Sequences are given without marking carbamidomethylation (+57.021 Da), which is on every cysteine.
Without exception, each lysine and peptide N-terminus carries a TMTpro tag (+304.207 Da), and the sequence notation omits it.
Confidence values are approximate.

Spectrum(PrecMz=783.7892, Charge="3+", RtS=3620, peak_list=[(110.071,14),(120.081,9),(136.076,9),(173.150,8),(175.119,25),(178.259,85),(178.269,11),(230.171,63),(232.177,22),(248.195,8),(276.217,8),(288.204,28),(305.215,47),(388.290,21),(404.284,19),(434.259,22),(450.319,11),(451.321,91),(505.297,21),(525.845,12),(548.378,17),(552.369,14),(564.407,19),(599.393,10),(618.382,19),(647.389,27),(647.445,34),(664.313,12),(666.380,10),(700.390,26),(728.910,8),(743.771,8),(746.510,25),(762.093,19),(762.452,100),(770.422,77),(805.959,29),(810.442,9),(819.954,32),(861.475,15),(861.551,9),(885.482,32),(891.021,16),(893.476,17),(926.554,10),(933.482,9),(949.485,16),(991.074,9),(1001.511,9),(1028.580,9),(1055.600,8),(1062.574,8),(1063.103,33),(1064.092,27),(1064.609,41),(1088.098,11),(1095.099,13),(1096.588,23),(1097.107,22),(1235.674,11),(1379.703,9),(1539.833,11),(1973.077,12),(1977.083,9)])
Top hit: EALKNEMDVM(+15.99)IK
Estimated probability: 0.90
Mods: oxidation on M10
Theoretical neutral mass: 2348.3265 Da
Error: +8.2 ppm
Matched intensity: 40%
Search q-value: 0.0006
Neutral mass: 2348.346 Da
Stretches of unproven order: N5-E6, M7-D8
Fragment ions: 762.45 = parent-CH4SO 3+, 451.32 = y1, 770.42 = b8 2+, 305.22 = whole tag, 647.45 = y3-CH4SO, 819.95 = b9 2+, 647.39 = b6 2+, 746.51 = y4-CH4SO, 434.26 = b1, 505.30 = b2, 618.38 = b3, 564.41 = y2, 893.48 = b10 2+, 525.85 = b4 2+, 1235.67 = y8-CH4SO, 1539.83 = b8

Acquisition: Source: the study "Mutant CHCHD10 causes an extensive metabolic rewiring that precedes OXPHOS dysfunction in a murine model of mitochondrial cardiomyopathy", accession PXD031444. This sample is of Mus musculus origin. Recorded for this sample: material: heart. Protein digestion was performed with trypsin. Fragmentation: HCD; instrument: Orbitrap Fusion Lumos.